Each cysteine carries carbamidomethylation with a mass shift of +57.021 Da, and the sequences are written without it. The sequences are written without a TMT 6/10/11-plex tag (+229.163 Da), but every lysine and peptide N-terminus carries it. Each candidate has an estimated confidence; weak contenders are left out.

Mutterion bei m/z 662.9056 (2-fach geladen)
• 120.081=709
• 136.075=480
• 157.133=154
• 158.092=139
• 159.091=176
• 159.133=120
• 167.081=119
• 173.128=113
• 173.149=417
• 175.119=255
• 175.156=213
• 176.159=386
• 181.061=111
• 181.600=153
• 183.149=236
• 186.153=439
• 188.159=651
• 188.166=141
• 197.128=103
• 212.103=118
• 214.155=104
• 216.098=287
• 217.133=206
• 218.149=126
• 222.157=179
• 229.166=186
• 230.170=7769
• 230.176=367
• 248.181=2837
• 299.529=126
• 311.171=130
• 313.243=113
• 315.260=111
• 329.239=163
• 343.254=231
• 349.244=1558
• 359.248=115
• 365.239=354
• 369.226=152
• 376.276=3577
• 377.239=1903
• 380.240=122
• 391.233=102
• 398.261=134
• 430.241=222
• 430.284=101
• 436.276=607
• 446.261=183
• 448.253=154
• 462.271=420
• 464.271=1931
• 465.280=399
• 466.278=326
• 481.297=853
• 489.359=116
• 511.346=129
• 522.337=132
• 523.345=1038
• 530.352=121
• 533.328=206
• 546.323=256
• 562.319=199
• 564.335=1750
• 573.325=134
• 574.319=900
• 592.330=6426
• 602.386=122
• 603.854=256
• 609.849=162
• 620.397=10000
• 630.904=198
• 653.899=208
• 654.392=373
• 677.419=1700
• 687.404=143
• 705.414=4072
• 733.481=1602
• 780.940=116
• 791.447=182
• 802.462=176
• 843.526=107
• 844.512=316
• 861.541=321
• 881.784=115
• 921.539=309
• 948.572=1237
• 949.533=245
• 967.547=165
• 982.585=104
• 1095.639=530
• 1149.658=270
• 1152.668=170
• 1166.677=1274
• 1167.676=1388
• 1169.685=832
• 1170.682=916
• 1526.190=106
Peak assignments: y1 376.276; y2 523.345; y3 620.397; y4 733.481; y5 861.541; y6 948.572; b1 377.239; b2 464.271; b3 592.330; b4 705.414; b5 802.462; b6 949.533; y1-NH3 359.248; y3-H2O 602.386; y5-NH3 844.512; y6-NH3^2 466.278; b2-H2O 446.261; b3-H2O 574.319; b4-H2O 687.404; a1 349.244; a2 436.276; a3 564.335; a4 677.419; a6 921.539; parent-H2O^2 653.899; parent-NH3^2 654.392; internal-SQ 216.098; immonium F 120.081; whole tag 230.170
Interpretation: FSQLPFK (firm)
Error: +0.7 ppm | Intensity explained: 71% | Measured neutral mass: 1323.797 Da | Stretches of unproven order: none

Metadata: The biological material was derived from Rattus norvegicus. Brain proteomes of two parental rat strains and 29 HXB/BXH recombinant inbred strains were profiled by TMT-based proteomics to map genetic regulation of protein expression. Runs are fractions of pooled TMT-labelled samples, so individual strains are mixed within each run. The peptides result from digestion with trypsin. Fragmentation by HCD; spectra measured on Orbitrap Fusion.